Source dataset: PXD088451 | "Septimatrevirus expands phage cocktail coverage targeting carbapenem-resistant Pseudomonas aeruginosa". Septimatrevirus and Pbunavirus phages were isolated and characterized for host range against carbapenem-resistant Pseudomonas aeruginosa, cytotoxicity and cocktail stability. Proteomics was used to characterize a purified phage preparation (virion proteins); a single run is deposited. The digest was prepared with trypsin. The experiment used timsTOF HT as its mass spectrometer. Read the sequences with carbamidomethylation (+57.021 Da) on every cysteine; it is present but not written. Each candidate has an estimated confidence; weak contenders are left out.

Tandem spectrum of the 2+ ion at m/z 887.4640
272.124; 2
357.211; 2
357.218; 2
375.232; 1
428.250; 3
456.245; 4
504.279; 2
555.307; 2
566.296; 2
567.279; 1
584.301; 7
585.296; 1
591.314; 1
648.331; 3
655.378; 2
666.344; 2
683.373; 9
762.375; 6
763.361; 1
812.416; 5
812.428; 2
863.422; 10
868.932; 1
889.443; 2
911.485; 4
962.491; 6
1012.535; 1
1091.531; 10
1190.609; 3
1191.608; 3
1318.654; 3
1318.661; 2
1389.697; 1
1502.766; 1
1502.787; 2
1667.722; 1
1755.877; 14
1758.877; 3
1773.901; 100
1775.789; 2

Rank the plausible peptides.
  VGDIAQVEVTNGSESIR (strong)

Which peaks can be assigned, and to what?
1773.90 precursor, 863.42 y8, 1091.53 y10, 683.37 b7, 584.30 b6, 962.49 y9, 762.38 y7, 812.42 b8, 911.49 b9, 456.25 b5, 1191.61 y11 iso1, 648.33 y6, 428.25 a5, 1190.61 y11, 666.34 b7-NH3, 272.12 b3, 1502.79 y14, 566.30 b6-H2O, 655.38 a7, 504.28 y4, 1318.66 y12, 1012.54 b10, 1389.70 y13, 375.23 y3, 591.31 y5, 567.28 b6-NH3